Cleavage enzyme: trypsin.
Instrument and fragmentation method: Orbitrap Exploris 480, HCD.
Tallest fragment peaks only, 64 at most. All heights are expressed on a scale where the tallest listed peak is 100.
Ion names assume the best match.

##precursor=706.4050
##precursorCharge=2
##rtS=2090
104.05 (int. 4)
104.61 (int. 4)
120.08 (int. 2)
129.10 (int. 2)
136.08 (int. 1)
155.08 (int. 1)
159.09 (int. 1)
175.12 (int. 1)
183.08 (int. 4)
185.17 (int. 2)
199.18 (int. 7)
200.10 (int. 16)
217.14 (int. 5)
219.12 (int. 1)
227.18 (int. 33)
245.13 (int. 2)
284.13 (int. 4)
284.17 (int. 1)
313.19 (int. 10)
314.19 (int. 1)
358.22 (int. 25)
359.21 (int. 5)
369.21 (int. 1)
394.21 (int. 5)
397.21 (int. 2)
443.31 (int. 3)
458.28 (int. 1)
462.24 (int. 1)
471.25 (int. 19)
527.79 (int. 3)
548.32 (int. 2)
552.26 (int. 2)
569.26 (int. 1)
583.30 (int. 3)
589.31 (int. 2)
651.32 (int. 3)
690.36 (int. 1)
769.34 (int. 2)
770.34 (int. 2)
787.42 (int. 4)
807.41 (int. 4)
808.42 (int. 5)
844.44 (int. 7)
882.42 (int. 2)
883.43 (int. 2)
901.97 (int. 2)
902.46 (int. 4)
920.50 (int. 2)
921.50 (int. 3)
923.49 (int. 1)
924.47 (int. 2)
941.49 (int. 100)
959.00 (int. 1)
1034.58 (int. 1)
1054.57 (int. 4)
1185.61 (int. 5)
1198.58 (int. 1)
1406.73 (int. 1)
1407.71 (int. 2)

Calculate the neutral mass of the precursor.
In daltons, 1410.795, from (m/z − 1.00728) × 2.

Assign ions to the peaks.
  175.12 y1
  359.21 y3
  589.31 y5
  690.36 y6
  787.42 y7
  394.21 y7^2
  844.44 y8
  941.49 y9
  471.25 y9^2
  1054.57 y10
  527.79 y10^2
  1185.61 y11
  227.18 b2
  358.22 b3
  924.47 y9-17
  462.24 y9-18^2
  199.18 a2
  155.08 int(PG)
  217.14 int(LM-28)
  245.13 int(LM)
  583.30 int(PGPTMV)
  104.05 immonium M

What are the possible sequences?
1. LLMIPGPTMVPSR - probable

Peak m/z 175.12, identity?
mz=175.12; ion=y1; description=the last residue (R), charge 1+

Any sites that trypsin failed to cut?
It has none.